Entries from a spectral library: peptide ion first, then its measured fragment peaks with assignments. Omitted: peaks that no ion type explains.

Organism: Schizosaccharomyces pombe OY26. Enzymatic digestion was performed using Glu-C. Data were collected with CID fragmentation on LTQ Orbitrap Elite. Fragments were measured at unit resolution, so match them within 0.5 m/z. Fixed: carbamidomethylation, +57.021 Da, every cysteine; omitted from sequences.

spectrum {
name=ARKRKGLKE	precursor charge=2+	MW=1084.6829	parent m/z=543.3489
#mz  Height  Annotation
211.0  2  b2-NH3
276.1  2  y2
446.3  2  y4
470.1  100  b8++
508.0  18  y8++
512.3  3  b4
574.3  4  y5
575.5  1  y5 iso1
793.5  8  b7-NH3
794.5  3  b7-NH3 iso1
858.5  5  y7
}
Chance of being right: 0.99

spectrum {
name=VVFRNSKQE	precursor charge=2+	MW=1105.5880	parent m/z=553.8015
#mz  Height  Annotation
171.2  7  a2
199.2  5  b2
258.1  29  y2-H2O
276.0  9  y2
381.2  6  y6++
404.2  3  y3
454.7  20  y7++
471.5  74  b8-H2O++
480.5  100  b8++
491.3  3  y4
502.3  7  b4
504.4  14  y8++
605.3  3  y5
616.4  9  b5
617.5  3  b5 iso1
685.4  3  b6-H2O
703.4  9  b6
743.4  3  y6-H2O
744.4  4  y6-NH3
761.4  8  y6
762.5  4  y6 iso1
813.5  3  b7-H2O
814.4  6  b7-NH3
831.5  82  b7
832.5  33  b7 iso1
908.5  24  y7
909.5  9  y7 iso1
}
Chance of being right: 0.99

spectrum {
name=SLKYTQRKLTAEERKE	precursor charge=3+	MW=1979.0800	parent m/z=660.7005
#mz  Height  Annotation
432.2  3  y3
492.3  6  b4
493.4  2  b4 iso1
503.4  5  b8++
560.1  9  b9++
593.5  3  b5
594.3  37  y14+++
610.4  4  b10++
612.0  28  b15+++
630.4  2  y10++
690.3  3  y5
745.3  44  y12++
761.5  7  y6
762.5  3  y6 iso1
826.9  100  y13++
862.4  14  y7
863.4  5  y7 iso1
975.5  4  y8
976.5  2  y8 iso1
}
Chance of being right: 0.99

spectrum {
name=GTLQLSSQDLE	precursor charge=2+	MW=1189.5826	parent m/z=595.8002
#mz  Height  Annotation
261.1  6  y2
376.3  10  y3
382.3  7  b4-H2O
400.3  14  b4
495.3  20  b5-H2O
504.3  18  y4
513.3  72  b5
600.5  10  b6
660.3  10  y6-H2O
669.4  6  b7-H2O
678.3  100  y6
679.3  8  y6 iso1
687.3  10  b7
791.4  47  y7
815.6  13  b8
913.4  9  b9-NH3
930.5  13  b9
1025.5  13  b10-H2O
1043.5  43  b10
1044.6  12  b10 iso1
}
Chance of being right: 0.99

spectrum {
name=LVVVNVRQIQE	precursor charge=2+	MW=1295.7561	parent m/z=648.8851
#mz  Height  Annotation
213.3  21  b2
258.1  34  y2-H2O
276.1  27  y2
312.2  28  b3
383.3  10  a4
411.3  16  b4
508.3  19  b5-NH3
517.4  23  y4
575.6  77  b10++
673.4  68  y5
674.4  25  y5 iso1
772.4  30  y6
773.6  12  y6 iso1
780.5  28  b7
869.4  12  y7-NH3
886.5  69  y7
887.5  27  y7 iso1
908.7  32  b8
909.6  10  b8 iso1
985.6  45  y8
986.7  18  y8 iso1
1021.7  100  b9
1022.9  54  b9 iso1
1084.6  47  y9
}
Chance of being right: 0.99